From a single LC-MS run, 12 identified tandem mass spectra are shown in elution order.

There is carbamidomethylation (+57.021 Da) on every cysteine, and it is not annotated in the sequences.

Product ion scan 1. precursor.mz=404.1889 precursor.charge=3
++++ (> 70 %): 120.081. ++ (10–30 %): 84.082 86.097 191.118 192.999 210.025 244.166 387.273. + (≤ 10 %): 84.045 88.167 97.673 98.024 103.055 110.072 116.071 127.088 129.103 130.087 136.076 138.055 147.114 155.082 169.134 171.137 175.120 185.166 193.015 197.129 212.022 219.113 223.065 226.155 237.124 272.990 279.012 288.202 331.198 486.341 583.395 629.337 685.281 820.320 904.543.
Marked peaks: 147.114 y1, 244.166 y2, 331.198 y3, 219.113 b2, 129.103 y1-H2O, 130.087 y1-NH3, 226.155 y2-H2O, 191.118 a2, 84.045 immonium E-H2O, 84.082 immonium K-NH3, 120.081 immonium F
Possible peptides: {"FAM(+15.99)ENRDSPK": 0.90}
Formula: C50H79N15O18S
Probably mixed in: KRGETGPVVLR (3+, m/z 404.58): 175.120 y1, 288.202 y2, 387.273 y3, 486.341 y4, 583.395 y5, 629.337 b6

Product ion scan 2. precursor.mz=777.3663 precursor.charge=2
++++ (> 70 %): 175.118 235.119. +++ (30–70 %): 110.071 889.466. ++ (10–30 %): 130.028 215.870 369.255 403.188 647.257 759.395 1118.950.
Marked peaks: 175.118 y1, 889.466 y7, 235.119 b2, 403.188 b3-H2O, 647.257 b5-H2O, 110.071 immonium H
Possible peptides: {"HPWEDTPSSWRR": 0.90}
Formula: C69H96N22O20

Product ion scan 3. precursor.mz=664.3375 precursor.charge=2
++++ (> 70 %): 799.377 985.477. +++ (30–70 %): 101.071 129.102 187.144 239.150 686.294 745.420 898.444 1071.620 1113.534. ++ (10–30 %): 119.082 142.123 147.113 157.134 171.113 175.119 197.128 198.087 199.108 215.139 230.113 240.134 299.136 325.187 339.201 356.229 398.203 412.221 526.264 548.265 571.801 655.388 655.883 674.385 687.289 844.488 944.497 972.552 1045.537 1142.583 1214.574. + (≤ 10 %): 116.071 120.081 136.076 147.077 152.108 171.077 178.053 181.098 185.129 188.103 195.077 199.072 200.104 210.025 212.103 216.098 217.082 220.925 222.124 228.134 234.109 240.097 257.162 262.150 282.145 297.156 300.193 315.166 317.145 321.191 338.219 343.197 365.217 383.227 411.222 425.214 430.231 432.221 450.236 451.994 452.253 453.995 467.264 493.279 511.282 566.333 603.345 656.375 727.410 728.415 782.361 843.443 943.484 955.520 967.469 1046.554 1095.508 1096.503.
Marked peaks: 175.119 y1, 262.150 y2, 425.214 y3, 526.264 y4, 686.294 y5, 799.377 y6, 898.444 y7, 985.477 y8, 1113.534 y9, 1214.574 y10, 215.139 b2, 343.197 b3, 430.231 b4, 967.469 y8-H2O, 1096.503 y9-NH3, 548.265 y9-H2O++, 197.128 b2-H2O, 325.187 b3-H2O, 412.221 b4-H2O, 511.282 b5-H2O, 187.144 a2, 188.103 int QS-CO, 198.087 int QS-H2O, 212.103 int TQ-H2O, 216.098 int QS, 230.113 int TQ, 297.156 int QSV-H2O, 299.136 int TQS-H2O, 300.193 int SVI, 315.166 int QSV, 317.145 int TQS, 101.071 immonium Q, 136.076 immonium Y
Possible peptides: {"ITQSVICTYSR": 0.99}
Formula: C56H94N16O19S
Probably mixed in: QKVQVAASLLDR (2+, m/z 664.39): 257.162 b2, 356.229 b3, 603.345 y5, 674.385 y6, 745.420 y7, 844.488 y8, 972.552 y9, 1071.620 y10

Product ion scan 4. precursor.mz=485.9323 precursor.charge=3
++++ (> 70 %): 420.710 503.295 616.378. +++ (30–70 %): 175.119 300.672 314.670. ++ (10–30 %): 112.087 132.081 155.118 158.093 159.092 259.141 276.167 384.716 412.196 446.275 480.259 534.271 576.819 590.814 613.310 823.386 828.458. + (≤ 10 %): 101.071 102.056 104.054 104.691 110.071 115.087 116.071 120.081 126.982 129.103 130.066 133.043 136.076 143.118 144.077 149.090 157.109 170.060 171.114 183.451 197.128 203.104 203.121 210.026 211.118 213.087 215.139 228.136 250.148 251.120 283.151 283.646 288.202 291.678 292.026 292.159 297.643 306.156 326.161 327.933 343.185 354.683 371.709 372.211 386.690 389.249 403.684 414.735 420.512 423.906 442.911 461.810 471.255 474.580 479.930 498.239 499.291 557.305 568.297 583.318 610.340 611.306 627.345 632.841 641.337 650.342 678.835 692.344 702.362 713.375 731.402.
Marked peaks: 175.119 y1, 276.167 y2, 389.249 y3, 446.275 y4, 503.295 y5, 616.378 y6, 731.402 y7, 828.458 y8, 414.735 y8++, 557.305 y10++, 423.906 y11+++, 343.185 b2, 499.291 b3, 250.148 b3++, 314.670 b4++, 420.710 b6++, 534.271 b9++, 590.814 b10++, 641.337 b11++, 157.109 y1-H2O, 158.093 y1-NH3, 259.141 y2-NH3, 326.161 b2-NH3, 611.306 b4-NH3, 306.156 b4-NH3++, 354.683 b5-NH3++, 823.386 b6-NH3, 412.196 b6-NH3++, 479.930 precursor-H2O+++, 480.259 precursor-NH3+++, 143.118 int LG-CO, 171.114 int LG, 197.128 int IT-H2O, 213.087 int PD, 215.139 int IT, 228.136 int LGG, 102.056 immonium E, 112.087 immonium R-NH3, 159.092 immonium W
Possible peptides: {"WRREPDLGGITR": 0.99}
Formula: C63H102N22O18

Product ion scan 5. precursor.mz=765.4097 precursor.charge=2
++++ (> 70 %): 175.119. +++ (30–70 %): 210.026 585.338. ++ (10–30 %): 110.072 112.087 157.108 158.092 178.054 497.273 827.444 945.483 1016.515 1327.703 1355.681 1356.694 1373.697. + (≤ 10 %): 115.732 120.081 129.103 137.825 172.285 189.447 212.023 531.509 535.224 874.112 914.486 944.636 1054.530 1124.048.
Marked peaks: 175.119 y1, 585.338 y5, 914.486 y8, 1373.697 y13, 945.483 b9, 1016.515 b10, 1355.681 b13, 157.108 y1-H2O, 158.092 y1-NH3, 497.273 y4-NH3, 1356.694 y13-NH3, 1327.703 a13, 112.087 immonium R-NH3
Possible peptides: {"RGMGTLSIEAPLER": 0.90}
Formula: C64H112N20O21S

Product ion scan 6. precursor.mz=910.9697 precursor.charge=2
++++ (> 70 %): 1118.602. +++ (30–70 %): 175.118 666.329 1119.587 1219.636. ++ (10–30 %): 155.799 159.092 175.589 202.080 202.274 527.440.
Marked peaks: 175.118 y1, 666.329 y5, 1118.602 y9, 1219.636 y10, 202.080 b2, 159.092 immonium W
Possible peptides: {"SNTWLTPELIPQEHR": 0.90}
Formula: C81H125N23O25

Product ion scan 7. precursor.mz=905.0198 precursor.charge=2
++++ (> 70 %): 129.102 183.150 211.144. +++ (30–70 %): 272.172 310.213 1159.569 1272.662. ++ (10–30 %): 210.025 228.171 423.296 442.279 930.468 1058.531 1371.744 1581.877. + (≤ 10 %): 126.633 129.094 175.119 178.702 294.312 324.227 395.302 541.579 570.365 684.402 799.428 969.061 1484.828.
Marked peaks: 175.119 y1, 272.172 y2, 442.279 y4, 684.402 y6, 799.428 y7, 930.468 y8, 1058.531 y9, 1159.569 y10, 1272.662 y11, 1371.744 y12, 1484.828 y13, 1581.877 y14, 228.171 b2, 211.144 b2-NH3, 310.213 int VPI, 423.296 int PIVL
Possible peptides: {"KVPIVLTQMDELGIPR": 0.99}
Formula: C81H141N21O23S

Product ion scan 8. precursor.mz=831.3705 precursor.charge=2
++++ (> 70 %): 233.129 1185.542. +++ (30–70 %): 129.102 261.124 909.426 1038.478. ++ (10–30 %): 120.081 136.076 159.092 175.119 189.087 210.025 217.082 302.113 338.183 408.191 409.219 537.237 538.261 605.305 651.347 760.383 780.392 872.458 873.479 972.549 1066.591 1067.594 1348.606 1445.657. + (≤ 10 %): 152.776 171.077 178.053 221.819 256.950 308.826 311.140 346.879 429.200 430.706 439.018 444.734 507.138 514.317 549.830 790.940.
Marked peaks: 175.119 y1, 338.183 y2, 409.219 y3, 538.261 y4, 651.347 y5, 780.392 y6, 909.426 y7, 1038.478 y8, 1185.542 y9, 1348.606 y10, 1445.657 y11, 217.082 b2, 189.087 a2, 233.129 int PY-CO, 261.124 int PY, 311.140 int YF, 408.191 int PYF, 537.237 int EPYF, 120.081 immonium F, 136.076 immonium Y
Possible peptides: {"SEPYFEEEIEAYR": 0.99}
Formula: C75H104N16O27
Probably mixed in: RGDYIPGIKVDGMDVLAVQEGTR (3+, m/z 830.43): 605.305 b5, 872.458 b8, 873.479 y8, 972.549 y9

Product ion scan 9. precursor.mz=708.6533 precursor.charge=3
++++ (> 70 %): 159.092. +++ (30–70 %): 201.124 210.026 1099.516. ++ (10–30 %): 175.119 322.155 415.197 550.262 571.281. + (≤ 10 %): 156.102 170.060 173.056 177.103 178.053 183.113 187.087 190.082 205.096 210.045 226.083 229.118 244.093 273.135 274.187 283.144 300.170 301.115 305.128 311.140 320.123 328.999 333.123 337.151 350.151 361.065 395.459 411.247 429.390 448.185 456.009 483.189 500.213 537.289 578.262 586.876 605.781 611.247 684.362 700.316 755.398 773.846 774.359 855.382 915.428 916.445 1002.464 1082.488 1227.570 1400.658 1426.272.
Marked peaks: 175.119 y1, 274.187 y2, 411.247 y3, 571.281 y4, 684.362 y5, 755.398 y6, 915.428 y7, 1002.464 y8, 1099.516 y9, 550.262 y9++, 1227.570 y10, 700.316 y12++, 773.846 y13++, 855.382 y14++, 229.118 b2, 415.197 b3, 578.262 b4, 1082.488 y9-NH3, 605.781 y10-NH3++, 201.124 a2, 173.056 int GD, 177.103 int FG-CO, 205.096 int FG, 244.093 int DQ, 283.144 int YF-CO, 300.170 int IW, 301.115 int GDQ, 311.140 int YF, 320.123 int FGD, 322.155 int WY-CO, 350.151 int WY, 448.185 int FGDQ, 483.189 int YFGD, 159.092 immonium W
Possible peptides: {"DIWYFGDQPSCALCHVR": 0.99}
Formula: C94H134N26O27S2

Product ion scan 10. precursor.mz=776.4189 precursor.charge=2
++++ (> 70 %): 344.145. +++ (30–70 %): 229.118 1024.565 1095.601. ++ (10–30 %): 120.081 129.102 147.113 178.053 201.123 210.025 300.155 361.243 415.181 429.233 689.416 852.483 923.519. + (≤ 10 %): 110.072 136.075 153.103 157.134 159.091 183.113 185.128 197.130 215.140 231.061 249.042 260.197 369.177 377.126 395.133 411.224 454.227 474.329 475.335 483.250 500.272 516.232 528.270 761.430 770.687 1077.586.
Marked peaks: 147.113 y1, 260.197 y2, 361.243 y3, 474.329 y4, 689.416 y6, 852.483 y7, 923.519 y8, 1024.565 y9, 1095.601 y10, 229.118 b2, 344.145 b3, 528.270 b5, 129.102 y1-H2O, 1077.586 y10-H2O, 201.123 a2, 500.272 a5, 157.134 int LA-CO, 185.128 int LA, 197.130 int LT-H2O, 215.140 int LT, 231.061 int DD, 300.155 int DLA, 415.181 int DDLA, 136.075 immonium Y
Possible peptides: {"LDDLATAYSQLTLK": 0.99}
Formula: C69H114N16O24

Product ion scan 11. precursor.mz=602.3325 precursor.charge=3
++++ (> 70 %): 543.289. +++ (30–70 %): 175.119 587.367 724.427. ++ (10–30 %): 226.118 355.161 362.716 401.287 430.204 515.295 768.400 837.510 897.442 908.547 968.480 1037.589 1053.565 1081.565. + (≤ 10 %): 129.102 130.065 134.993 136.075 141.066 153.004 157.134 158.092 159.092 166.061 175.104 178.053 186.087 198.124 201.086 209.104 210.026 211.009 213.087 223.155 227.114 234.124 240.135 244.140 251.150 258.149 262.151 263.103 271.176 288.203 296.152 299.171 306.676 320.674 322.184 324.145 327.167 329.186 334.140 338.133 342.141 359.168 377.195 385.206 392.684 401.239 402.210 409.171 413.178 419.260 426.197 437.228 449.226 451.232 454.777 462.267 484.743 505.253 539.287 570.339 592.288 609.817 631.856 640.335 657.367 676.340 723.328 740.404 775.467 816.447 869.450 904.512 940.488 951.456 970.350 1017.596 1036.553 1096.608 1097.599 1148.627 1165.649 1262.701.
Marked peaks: 175.119 y1, 288.203 y2, 401.287 y3, 587.367 y4, 724.427 y5, 362.716 y5++, 837.510 y6, 419.260 y6++, 908.547 y7, 454.777 y7++, 1037.589 y8, 1165.649 y9, 1262.701 y10, 631.856 y10++, 244.140 b2, 359.168 b3, 430.204 b4, 543.289 b5, 320.674 b6++, 768.400 b7, 897.442 b8, 449.226 b8++, 968.480 b9, 484.743 b9++, 1081.565 b10, 609.817 b11++, 158.092 y1-NH3, 271.176 y2-NH3, 570.339 y4-NH3, 1148.627 y9-NH3, 227.114 b2-NH3, 342.141 b3-NH3, 413.178 b4-NH3, 951.456 b9-NH3, 402.210 a4, 515.295 a5, 740.404 a7, 869.450 a8, 940.488 a9, 1053.565 a10, 198.124 int PQ-CO, 201.086 int EA, 223.155 int LH-CO, 226.118 int PQ, 251.150 int LH, 296.152 int HW-CO, 324.145 int HW, 355.161 int PQE, 426.197 int PQEA, 437.228 int LHW, 451.232 int EALH, 539.287 int PQEAL, 676.340 int PQEALH, 159.092 immonium W
Possible peptides: {"SRDAIPQEALHWLLR": 0.99}
Formula: C81H129N25O22

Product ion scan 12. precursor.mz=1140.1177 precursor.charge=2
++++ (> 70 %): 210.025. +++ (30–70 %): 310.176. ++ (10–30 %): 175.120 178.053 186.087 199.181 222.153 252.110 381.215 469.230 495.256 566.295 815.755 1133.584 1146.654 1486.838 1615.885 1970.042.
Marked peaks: 310.176 y2, 381.215 y3, 495.256 y4, 566.295 y5, 1133.584 y10, 1146.654 b10, 1970.042 b18, 199.181 a2, 186.087 int AN, 469.230 int PLEE
Possible peptides: {"IISTIVDRTFPLEEVANAYK": 0.90}
Formula: C104H167N25O32

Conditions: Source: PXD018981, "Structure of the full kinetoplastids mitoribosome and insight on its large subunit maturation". The study's record names Leishmania tarentolae and Trypanosoma cruzi cruzi. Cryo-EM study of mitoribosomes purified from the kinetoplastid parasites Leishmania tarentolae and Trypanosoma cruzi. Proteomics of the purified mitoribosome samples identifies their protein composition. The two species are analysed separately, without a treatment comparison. The enzyme used for digestion was trypsin. Acquisition was done on Q Exactive.